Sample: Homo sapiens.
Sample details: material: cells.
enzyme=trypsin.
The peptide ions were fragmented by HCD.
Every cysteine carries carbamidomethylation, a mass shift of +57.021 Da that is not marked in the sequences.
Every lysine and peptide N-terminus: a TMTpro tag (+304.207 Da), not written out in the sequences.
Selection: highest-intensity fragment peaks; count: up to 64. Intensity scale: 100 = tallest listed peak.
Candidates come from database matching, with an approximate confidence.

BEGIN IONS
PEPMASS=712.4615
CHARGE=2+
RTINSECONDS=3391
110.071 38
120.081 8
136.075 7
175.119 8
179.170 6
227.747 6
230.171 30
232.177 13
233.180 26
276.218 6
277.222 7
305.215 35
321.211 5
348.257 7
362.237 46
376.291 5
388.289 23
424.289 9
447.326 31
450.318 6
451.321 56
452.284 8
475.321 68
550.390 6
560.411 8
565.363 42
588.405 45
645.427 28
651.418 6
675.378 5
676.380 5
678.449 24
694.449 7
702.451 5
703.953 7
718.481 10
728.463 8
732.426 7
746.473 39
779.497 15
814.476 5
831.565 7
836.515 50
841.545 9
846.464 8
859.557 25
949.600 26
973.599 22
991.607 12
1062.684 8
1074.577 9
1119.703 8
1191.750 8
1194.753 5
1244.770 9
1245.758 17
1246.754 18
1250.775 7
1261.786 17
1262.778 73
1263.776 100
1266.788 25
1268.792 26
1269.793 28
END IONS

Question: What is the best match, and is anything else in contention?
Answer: GILGTLNK
Match confidence: 0.99

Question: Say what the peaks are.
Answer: 451.321 -> y1 +K, 565.363 -> y2 +N, 678.449 -> y3 +L, 779.497 -> y4 +T, 836.515 -> y5 +G, 949.600 -> y6 +L, 1062.684 -> y7 +I, 362.237 -> b1 +G, 475.321 -> b2 +I, 588.405 -> b3 +L, 645.427 -> b4 +G, 746.473 -> b5 +T, 859.557 -> b6 +L, 973.599 -> b7 +N, 728.463 -> b5-H2O, 841.545 -> b6-H2O, 447.326 -> a2, 560.411 -> a3, 718.481 -> a5, 831.565 -> a6, 703.953 -> parent-NH3 2+, 305.215 -> whole tag

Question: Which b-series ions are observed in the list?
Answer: b1, b2, b3, b4, b5, b6 and b7.

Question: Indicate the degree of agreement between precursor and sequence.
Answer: The calculated m/z equals 712.4600; accordingly, the error equals +2.0 ppm.